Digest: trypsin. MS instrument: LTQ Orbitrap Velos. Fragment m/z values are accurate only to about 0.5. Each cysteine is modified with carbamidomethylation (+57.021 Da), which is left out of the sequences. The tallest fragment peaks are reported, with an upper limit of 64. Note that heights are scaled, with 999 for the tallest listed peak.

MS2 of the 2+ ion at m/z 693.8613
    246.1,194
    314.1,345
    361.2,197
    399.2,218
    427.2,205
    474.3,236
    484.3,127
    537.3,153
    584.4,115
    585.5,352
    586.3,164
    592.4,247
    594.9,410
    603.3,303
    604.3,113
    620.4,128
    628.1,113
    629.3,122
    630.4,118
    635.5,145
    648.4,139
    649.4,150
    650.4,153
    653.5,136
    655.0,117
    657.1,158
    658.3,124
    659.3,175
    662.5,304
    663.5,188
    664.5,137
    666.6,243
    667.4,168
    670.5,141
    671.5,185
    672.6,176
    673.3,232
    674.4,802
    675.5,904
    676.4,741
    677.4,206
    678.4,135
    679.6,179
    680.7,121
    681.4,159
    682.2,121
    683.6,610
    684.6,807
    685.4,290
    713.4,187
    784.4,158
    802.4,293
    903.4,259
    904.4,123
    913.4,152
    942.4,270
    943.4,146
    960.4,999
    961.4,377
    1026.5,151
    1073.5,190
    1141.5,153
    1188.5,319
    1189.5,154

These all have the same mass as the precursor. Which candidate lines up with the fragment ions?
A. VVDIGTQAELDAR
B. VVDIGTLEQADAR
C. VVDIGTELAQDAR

A
Tally of matched b and y ions: 21 for A, 15 for B and 16 for C.

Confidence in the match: secure
Assignments:
y9 960.4
precursor-H2O++ 684.6
y6 674.4
y11++ 594.9
y9 isotope 961.4
b3 314.1
y11 1188.5
y5 603.3
y7 802.4
y9-H2O 942.4
y8 903.4
y4 474.3
a4 399.2
b4 427.2
y3 361.2
y2 246.1
y10 1073.5
b7 713.4
b8 784.4
y11 isotope 1189.5
b11 1141.5
y10++ 537.3
b9 913.4
b10 1026.5
b5 484.3
y8 isotope 904.4
y5 isotope 604.3